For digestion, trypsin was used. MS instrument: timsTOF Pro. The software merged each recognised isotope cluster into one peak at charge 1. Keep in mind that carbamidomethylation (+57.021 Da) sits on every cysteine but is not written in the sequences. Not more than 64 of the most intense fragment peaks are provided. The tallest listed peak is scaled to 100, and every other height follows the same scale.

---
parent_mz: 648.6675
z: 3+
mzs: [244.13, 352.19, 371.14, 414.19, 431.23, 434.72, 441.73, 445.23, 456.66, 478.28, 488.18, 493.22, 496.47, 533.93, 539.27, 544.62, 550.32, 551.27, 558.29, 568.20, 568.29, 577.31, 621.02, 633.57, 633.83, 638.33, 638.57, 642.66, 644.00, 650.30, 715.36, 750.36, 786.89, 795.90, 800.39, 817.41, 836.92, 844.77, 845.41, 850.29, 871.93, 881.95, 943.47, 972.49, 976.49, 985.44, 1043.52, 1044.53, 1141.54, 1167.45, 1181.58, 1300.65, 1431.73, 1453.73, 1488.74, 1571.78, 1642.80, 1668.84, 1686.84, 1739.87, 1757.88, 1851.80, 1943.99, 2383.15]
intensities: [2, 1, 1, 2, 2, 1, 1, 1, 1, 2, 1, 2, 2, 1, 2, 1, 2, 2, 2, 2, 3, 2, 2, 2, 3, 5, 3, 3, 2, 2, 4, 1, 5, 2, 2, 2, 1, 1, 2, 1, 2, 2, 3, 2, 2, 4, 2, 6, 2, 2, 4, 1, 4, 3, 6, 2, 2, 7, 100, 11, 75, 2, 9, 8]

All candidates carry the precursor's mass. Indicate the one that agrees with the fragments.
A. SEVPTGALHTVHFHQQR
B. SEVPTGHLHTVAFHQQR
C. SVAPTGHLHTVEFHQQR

SVAPTGHLHTVEFHQQR, labeled C.

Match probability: 0.99
Peak annotations: internal-LHT 352.19, y6-NH3^2 414.19, y3 431.23, b9-H2O^2 441.73, internal-GHLH 445.23, y4-NH3 551.27, y4 568.29, precursor-H2O^3 642.66, y5 715.36, y13-NH3^2 786.89, y7 943.47, precursor^2 972.49, y8 1044.53, y9 1181.58, y11 1431.73, y12 1488.74, y13-H2O 1571.78, y14-H2O 1668.84, y14 1686.84, y15-H2O 1739.87, y15 1757.88, precursor 1943.99